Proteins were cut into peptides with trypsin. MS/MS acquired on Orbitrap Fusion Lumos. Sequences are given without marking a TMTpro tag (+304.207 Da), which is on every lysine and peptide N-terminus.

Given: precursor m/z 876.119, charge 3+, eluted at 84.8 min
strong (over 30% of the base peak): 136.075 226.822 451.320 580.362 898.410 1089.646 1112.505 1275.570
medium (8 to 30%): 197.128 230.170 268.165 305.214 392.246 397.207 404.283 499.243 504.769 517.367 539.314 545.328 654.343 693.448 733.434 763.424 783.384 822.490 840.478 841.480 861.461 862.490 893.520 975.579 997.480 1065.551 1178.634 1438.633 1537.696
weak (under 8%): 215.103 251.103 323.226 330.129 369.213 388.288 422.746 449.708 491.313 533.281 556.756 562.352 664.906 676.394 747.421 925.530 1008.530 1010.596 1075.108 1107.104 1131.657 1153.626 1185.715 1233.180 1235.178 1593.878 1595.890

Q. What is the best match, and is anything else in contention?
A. SFDEDVDYYVPVAEIEK [99%]

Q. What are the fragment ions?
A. y1 (451.320); y2 (580.362); y3 (693.448); y4 (822.490); y5 (893.520); y7 (1089.646); y7(2+) (545.328); y9(2+) (676.394); b1 (392.246); b2 (539.314); b3 (654.343); b4 (783.384); b5 (898.410); b6 (997.480); b7 (1112.505); b8 (1275.570); b9 (1438.633); b10 (1537.696); y2-18 (562.352); int. VP (197.128); int. DV (215.103); int. PVA (268.165); int. DVD (330.129); int. PVAE (397.207); imm. Y (136.075); intact tag (305.214)

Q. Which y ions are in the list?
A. y1, y2, y3, y4, y5, y7 and y9.